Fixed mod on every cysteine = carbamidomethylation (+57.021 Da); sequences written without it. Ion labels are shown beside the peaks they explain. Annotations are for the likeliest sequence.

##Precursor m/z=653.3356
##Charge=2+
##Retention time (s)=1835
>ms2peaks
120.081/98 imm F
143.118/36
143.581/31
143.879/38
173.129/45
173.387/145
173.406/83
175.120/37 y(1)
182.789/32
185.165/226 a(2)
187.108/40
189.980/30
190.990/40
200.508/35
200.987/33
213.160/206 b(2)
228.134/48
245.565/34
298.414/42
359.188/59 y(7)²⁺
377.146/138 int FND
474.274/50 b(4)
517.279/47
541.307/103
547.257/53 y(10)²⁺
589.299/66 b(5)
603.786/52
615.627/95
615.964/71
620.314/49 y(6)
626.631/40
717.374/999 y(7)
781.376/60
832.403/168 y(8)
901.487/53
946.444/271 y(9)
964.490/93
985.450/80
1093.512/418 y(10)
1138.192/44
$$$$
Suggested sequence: VLFNDPGTGVMR (high, 99%)
Elemental formula: C57H92N16O17S; Calculated monoisotopic mass: 1304.6547 Da; Intensity explained: 66%; Taxon: Ferrimicrobium acidiphilum; Precursor neutral mass: 1304.657 Da; Residues whose order the peaks leave open: V1-L2, G7-M11

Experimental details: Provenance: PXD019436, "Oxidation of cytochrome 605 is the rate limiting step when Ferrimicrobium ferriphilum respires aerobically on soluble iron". organism=Ferrimicrobium acidiphilum DSM 19497. Experimental condition: run type: fraction series; strain: DSM 19497; material: cells; fraction: basic reverse phase fraction 11. The proteins were cleaved with trypsin. Instrument: Orbitrap Fusion; fragmentation: HCD.